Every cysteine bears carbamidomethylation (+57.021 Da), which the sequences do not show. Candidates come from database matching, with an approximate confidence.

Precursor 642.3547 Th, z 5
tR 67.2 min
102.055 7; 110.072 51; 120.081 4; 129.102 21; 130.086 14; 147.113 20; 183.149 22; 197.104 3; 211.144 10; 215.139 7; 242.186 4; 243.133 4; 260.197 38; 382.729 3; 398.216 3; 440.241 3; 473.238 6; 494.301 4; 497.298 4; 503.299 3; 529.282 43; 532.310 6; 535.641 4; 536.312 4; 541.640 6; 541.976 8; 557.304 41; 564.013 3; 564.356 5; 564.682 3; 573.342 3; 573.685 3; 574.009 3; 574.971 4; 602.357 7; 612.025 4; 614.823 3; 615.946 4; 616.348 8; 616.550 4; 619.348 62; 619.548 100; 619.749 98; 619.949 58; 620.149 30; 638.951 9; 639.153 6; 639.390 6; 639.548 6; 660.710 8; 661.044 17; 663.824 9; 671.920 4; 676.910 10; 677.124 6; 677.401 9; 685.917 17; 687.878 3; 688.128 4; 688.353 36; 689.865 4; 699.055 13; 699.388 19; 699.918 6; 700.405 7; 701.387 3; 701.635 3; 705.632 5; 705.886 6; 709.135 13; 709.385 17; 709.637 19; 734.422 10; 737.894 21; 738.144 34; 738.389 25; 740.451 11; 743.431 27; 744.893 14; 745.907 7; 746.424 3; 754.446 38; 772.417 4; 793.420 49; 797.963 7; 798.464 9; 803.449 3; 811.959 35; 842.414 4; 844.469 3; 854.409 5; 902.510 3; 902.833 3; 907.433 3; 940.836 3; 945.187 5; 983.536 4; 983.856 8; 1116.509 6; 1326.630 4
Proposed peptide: DPSGRPLRLPPVLSHPIFDNRAPNTAELK (probable)
Molecular formula: C143H231N43O41; Intensity explained: 63%; Bond coverage: 12 of 28; Protein's organism: Homo sapiens; Neutral mass: 3206.737 Da
Labelled peaks: 619.548: y28^5 isotope, 619.749: y28^5 2nd isotope, 619.348: y28^5, 619.949: y28^5 3rd isotope, 110.072: H immonium, 793.420: y14++, 529.282: y14+++, 557.304: y10++, 260.197: y2, 688.353: y12++, 811.959: b15++, 743.431: b14++, 129.102: y1-H2O, 147.113: y1, 699.388: b19+++ isotope, 661.044: b18+++ isotope, 130.086: y1-NH3, 744.893: y13++, 699.055: b19+++, 734.422: b14-H2O++, 638.951: precursor-NH3^5, 541.976: b15+++ isotope, 660.710: b18+++, 102.055: E immonium, 699.918: b13++, 541.640: b15+++, 473.238: internal PIFD, 639.153: precursor-NH3^5 isotope, 536.312: b10-H2O++, 242.186: y2-H2O, 574.971: y15+++, 772.417: y7, 120.081: F immonium, 614.823: y11++, 440.241: b8++, 398.216: internal PSGR, 803.449: b15-NH3++

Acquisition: Species of origin: Homo sapiens. Conditions of this sample: extract: whole proteome; method: triplex SILAC (light/medium/heavy), basic reversed-phase fractionation, Q Exactive; silac mix: light DMSO, medium lenalidomide 1 uM, heavy lenalidomide 10 uM; fraction: 04. Protease: trypsin. Precursors were fragmented using HCD.